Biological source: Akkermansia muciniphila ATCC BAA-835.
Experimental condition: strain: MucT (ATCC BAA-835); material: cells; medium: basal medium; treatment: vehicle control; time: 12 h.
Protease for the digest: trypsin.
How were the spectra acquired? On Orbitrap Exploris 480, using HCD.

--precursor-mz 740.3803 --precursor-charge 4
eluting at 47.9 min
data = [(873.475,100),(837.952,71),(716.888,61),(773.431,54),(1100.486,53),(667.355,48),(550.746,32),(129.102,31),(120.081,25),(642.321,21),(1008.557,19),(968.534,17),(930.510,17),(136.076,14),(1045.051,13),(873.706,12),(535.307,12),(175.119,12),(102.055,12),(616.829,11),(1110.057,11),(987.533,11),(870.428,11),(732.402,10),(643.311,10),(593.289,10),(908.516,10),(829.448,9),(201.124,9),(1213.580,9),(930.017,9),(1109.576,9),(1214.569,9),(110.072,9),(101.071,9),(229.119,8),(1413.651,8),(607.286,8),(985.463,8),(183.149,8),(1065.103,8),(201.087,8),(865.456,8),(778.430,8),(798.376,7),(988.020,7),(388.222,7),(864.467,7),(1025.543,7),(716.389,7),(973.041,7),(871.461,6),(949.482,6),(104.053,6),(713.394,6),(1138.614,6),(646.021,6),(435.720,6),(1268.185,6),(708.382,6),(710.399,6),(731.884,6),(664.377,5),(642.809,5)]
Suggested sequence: IDREQVEDDLAELVTYYRNKGYLR 99%
Elemental formula: C130H204N36O43 | Calculated mass: 2957.4883 Da | Precursor mass error: +1.3 ppm | Explained intensity: 67% | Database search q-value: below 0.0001 | Species: Akkermansia muciniphila | Measured neutral mass: 2957.492 Da | Stretches of unproven order: I1-D2, R3-Q5, Y17-L23
Peaks accounted for: {"175.12": "y1 +R", "535.31": "y8++", "616.83": "y9++ +Y", "667.36": "y10++ +T", "716.89": "y11++ +V", "773.43": "y12++ +L", "837.95": "y13++ +E", "873.48": "y14++ +A", "930.02": "y15++ +L", "987.53": "y16++ +D", "1045.05": "y17++ +D", "1109.58": "y18++ +E", "229.12": "b2 +ID", "642.32": "b5 +REQ", "870.43": "b7 +VE", "435.72": "b7++", "985.46": "b8 +D", "1100.49": "b9 +D", "550.75": "b9++", "1213.58": "b10 +L", "607.29": "b10++", "642.81": "b11++ +A", "1413.65": "b12 +E", "708.38": "y11-NH3++", "829.45": "y13-NH3++", "864.47": "y14-H2O++", "201.12": "a2", "201.09": "int. AE", "101.07": "Imm-Q", "102.06": "Imm-E", "136.08": "Imm-Y"}